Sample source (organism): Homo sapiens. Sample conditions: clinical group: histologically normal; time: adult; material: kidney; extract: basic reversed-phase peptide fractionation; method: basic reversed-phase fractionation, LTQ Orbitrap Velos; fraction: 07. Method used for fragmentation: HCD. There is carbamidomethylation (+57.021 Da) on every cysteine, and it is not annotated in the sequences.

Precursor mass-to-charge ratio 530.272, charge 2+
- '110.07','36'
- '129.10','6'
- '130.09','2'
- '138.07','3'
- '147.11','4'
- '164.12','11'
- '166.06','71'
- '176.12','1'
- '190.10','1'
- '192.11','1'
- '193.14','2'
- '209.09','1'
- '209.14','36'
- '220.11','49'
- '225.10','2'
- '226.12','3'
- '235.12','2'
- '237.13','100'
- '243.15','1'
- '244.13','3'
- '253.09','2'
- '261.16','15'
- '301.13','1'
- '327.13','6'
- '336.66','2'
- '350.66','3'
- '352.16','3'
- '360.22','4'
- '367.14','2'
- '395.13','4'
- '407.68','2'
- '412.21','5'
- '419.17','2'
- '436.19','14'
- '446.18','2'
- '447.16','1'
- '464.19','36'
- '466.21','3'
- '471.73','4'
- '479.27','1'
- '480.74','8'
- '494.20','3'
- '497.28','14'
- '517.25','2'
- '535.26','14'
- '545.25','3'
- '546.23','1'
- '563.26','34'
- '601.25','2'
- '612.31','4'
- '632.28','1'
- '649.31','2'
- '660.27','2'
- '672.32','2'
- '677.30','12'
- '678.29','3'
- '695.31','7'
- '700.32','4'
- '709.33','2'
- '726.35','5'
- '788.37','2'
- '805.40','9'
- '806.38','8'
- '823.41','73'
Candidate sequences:
#1 VHPNDHVNK: 0.99
Formula: C45H70N16O14 | Calculated mass: 1058.5257 Da | Cleavages seen: 8 of 8 | Protein: Fumarate hydratase, mitochondrial (FH, P07954) | Protein's organism: Homo sapiens | Neutral mass: 1058.529 Da | Residues the ladder does not order: none
Identified fragments: 110.07 is H immonium | 129.10 is y1-18 | 130.09 is y1-17 | 147.11 is y1 | 209.14 is a2 | 225.10 is DH-28 internal | 235.12 is HP internal | 237.13 is b2 | 243.15 is y2-18 | 244.13 is y2-17 | 253.09 is DH internal | 261.16 is y2 | 327.13 is PND internal | 350.66 is b6^2 | 352.16 is DHV internal | 360.22 is y3 | 367.14 is NDH internal | 412.21 is y7^2 | 464.19 is HPND internal | 466.21 is NDHV internal | 471.73 is y8-18^2 | 479.27 is y4-18 | 480.74 is y8^2 | 497.28 is y4 | 535.26 is a5 | 545.25 is b5-18 | 546.23 is b5-17 | 563.26 is b5 | 612.31 is y5 | 672.32 is a6 | 677.30 is PNDHVN internal | 700.32 is b6 | 709.33 is y6-17 | 726.35 is y6 | 805.40 is y7-18 | 806.38 is y7-17 | 823.41 is y7